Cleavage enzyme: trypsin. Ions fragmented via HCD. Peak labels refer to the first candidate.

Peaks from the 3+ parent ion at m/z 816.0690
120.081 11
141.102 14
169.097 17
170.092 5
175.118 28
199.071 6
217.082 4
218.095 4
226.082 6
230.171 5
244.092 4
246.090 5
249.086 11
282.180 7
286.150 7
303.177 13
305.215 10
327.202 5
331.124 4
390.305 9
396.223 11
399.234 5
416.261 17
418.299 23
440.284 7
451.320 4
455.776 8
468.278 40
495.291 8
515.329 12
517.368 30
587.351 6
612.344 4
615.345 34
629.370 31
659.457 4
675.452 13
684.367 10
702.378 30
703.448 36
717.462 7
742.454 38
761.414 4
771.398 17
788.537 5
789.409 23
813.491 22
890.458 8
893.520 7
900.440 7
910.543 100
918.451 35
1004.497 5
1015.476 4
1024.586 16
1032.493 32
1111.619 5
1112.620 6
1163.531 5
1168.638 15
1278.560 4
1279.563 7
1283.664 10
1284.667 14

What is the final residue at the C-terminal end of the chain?
Arginine, i.e. R.

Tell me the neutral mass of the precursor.
2445.185 Da, which is the difference m/z − 1.00728 multiplied by 3.

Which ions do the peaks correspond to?
ion	m/z
immonium F	120.081
int. PA-CO	141.102
int. PA	169.097
y1+	175.118
int. SE-H2O	199.071
int. SE	217.082
int. NM-CO	218.095
int. EN-H2O	226.082
int. EN	244.092
int. NM	246.090
int. PAL	282.180
y2-NH3+	286.150
y2+	303.177
tag ion	305.215
int. LNV	327.202
int. SEN	331.124
int. NPAL	396.223
y3-NH3+	399.234
y3+	416.261
a1+	440.284
y8++	455.776
b1+	468.278
int. PALNV	495.291
y4+	515.329
a2+	587.351
y5-NH3+	612.344
b2+	615.345
y5+	629.370
b3-H2O+	684.367
b3+	702.378
y6+	742.454
a4+	761.414
b4-H2O+	771.398
b4+	789.409
y7+	813.491
a5+	890.458
y8-NH3+	893.520
b5-H2O+	900.440
y8+	910.543
b5+	918.451
a6+	1004.497
y9+	1024.586
b6+	1032.493
y10+	1111.619
y10+ isotope	1112.620
b7+	1163.531
y11+	1168.638
b8+	1278.560
y12+	1283.664
y12+ isotope	1284.667

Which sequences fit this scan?
(tmtpro)-YFSSENMDGSNPALNVLQR
Assignment confidence: 0.99
Next best: none

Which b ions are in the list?
b1, b2, b3, b4, b5, b6, b7 and b8.